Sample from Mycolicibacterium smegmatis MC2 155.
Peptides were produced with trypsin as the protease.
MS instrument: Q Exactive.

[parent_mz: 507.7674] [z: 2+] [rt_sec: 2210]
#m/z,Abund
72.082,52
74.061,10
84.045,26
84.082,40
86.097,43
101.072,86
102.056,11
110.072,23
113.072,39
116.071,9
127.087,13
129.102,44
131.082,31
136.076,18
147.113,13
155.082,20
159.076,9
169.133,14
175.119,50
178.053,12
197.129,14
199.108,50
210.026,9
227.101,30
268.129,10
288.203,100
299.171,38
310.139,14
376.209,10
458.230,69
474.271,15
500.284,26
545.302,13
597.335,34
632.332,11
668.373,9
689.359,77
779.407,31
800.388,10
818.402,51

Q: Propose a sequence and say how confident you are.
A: VPEGSAGIER 99%

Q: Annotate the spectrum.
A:
y7	689.36
y9++	458.23
immonium V	72.08
y8	818.40
y1	175.12
immonium L/I	86.10
immonium E-H2O	84.05
y4	474.27
b2	197.13
a2	169.13
y5	545.30
immonium E	102.06
y6	632.33
y8-H2O	800.39

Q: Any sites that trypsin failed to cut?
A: No missed cleavages.

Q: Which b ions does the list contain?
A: b2.